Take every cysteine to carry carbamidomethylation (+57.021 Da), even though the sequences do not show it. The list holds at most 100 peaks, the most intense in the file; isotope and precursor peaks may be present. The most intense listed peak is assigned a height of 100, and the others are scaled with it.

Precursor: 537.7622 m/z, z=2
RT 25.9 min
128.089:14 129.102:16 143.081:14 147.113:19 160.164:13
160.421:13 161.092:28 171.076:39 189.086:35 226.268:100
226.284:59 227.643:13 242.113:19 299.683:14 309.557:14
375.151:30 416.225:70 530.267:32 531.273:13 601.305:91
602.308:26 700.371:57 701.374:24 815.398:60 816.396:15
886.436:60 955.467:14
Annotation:
- y6, 601.305
- y4, 416.225
- y9, 886.436
- y8, 815.398
- y7, 700.371
- b2-H2O, 171.076
- b2, 189.086
- y5, 530.267
- b4, 375.151
- a2, 161.092
- y6 iso1, 602.308
- y7 iso1, 701.374
- b3-H2O, 242.113
- y8 iso1, 816.396
- y5 iso1, 531.273
Match: STADVANPSGR
Reliability: confident
Competing matches: none close
PTMs: none
Formula: C42H71N15O18
Monoisotopic mass: 1073.5102 Da
Mass error: -0.3 ppm
Backbone bonds with an ion: 6 of 10
Source protein: SAP domain-containing protein (CHLRE_15g635650v5, A0A0M5MUP5)
Measured neutral mass: 1073.510 Da
Stretches of unproven order: S1-T2, P8-R11

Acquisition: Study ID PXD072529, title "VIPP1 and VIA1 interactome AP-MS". The study's record names Synechocystis sp. PCC 6803 and Chlamydomonas reinhardtii. Sample conditions: extract: co-immunoprecipitation eluate, in-gel trypsin digest. Peptides were produced with trypsin as the protease. Fragmentation mode: HCD.